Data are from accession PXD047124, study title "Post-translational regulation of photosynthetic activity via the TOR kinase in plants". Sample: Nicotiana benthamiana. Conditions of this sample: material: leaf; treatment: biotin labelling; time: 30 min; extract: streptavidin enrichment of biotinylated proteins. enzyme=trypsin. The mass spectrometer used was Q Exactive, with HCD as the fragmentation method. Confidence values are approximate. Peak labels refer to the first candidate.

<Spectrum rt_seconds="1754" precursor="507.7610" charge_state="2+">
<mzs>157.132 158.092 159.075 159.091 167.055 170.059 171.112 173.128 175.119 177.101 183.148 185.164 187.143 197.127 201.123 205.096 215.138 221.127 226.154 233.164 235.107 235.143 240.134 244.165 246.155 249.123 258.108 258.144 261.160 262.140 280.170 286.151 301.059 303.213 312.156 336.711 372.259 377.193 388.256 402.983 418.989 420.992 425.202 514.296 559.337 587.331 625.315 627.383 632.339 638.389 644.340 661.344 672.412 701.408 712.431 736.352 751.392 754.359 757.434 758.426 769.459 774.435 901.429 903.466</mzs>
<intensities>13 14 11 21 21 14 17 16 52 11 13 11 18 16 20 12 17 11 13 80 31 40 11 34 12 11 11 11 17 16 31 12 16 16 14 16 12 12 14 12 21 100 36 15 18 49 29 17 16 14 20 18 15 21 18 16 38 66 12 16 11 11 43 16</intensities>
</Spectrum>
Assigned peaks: a(2) (233.16), b(2) (261.16), y(2) (262.14), y(3) (425.20), y(5) (625.32), y(6)-H2O (736.35), y(6) (754.36), y(7) (901.43)
Match: LFESIYDK
Est. probability: 99%
Close rivals: none
Modifications: none; Molecular formula: C48H71N9O15; Calculated monoisotopic mass: 1013.5070 Da; Intensity explained: 22%; Bond coverage: 5 of 7; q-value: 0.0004